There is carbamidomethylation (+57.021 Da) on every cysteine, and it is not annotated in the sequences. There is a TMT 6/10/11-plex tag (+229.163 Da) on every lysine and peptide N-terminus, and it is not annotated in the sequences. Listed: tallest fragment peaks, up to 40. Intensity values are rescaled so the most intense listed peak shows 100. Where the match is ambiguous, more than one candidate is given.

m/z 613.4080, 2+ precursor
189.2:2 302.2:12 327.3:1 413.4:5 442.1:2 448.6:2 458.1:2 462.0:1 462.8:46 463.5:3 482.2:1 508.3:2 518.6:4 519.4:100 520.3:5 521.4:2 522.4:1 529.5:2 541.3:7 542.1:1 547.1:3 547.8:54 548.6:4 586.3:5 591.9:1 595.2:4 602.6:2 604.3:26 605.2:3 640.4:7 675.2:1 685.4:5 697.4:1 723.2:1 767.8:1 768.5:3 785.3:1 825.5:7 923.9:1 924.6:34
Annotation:
y(3)+ 302.2
y(5)+ 458.1
b(3)+ 541.3
y(7)+ 586.3
precursor-H2O++ 604.3
b(4)+ 640.4
y(8)+ 685.4
b(6)+ 768.5
b(7)+ 825.5
b(8)+ 924.6
First choice: LVVVGAGVIGL (99%)
Modifications: only the fixed ones
Theoretical neutral mass: 1224.8008 Da
Matched intensity: 30%
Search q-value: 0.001
Observed mass: 1224.801 Da
Order not fixed by the main ion series: L1-V3, G5-A6, I9-L11

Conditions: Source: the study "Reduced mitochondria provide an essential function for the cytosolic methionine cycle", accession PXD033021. Organism of origin: Paratrimastix pyriformis. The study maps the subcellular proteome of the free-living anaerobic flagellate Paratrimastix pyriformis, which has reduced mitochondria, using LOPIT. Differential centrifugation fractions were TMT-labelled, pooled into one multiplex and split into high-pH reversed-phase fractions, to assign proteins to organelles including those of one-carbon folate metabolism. The sample: material: cells; tmt channels: differential centrifugation subcellular fractions (LOPIT). The protease here was trypsin. How were the spectra acquired? On Orbitrap Fusion, using CID. Expect fragment mass errors of up to 0.5 m/z.